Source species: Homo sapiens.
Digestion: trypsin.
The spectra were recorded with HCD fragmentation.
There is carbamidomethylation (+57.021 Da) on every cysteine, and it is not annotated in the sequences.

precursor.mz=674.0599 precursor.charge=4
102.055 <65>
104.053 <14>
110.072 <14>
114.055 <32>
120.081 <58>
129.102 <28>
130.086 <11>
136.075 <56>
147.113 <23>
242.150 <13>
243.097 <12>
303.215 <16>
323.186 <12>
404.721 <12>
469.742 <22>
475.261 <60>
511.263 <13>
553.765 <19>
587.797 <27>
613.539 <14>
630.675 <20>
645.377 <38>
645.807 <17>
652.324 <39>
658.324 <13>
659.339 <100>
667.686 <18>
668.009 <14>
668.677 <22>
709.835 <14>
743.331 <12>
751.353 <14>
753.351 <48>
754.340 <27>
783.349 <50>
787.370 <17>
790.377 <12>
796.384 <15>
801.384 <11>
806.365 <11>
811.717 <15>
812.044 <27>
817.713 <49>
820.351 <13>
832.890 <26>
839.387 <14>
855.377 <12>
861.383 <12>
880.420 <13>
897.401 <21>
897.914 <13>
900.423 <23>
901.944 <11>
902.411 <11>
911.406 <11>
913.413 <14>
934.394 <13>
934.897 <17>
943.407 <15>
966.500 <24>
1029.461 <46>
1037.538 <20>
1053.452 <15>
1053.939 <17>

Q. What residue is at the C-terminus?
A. Lysine, written K.

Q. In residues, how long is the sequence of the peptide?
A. Residues: 23.

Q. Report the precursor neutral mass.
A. That works out to 2692.210 Da: (m/z − 1.00728) × 4.

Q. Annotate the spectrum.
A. 147.113: y1 +K, 303.215: y2 +R, 475.261: y4 +GD, 645.377: y6 +GL, 323.186: y6++, 404.721: y7++ +Y, 966.500: y9 +GT, 1037.538: y10 +A, 587.797: y11++ +H, 709.835: y13++ +ED, 783.349: y14++ +M(ox), 832.890: y15++ +V, 897.401: y16++ +E, 817.713: y21+++, 613.539: y21++++, 114.055: b1 +(ac)-A, 243.097: b2 +E, 753.351: b6, 900.423: b7 +F, 1029.461: b8 +E, 943.407: b16++, 1053.452: b18++ +YG, 129.102: y1-H2O, 130.086: y1-NH3, 751.353: y14-CH4SO++, 820.351: b13-NH3++, 855.377: b14-H2O++, 934.394: b16-H2O++, 934.897: b16-NH3++, 511.263: int(EPRQ), 787.370: int(PRQEFE), 102.055: E immonium, 104.053: M immonium, 110.072: H immonium, 120.081: F immonium, 136.075: Y immonium

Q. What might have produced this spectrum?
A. (ac)-AEPRQEFEVM(ox)EDHAGTYGLGDRK
Chance of being right: 0.99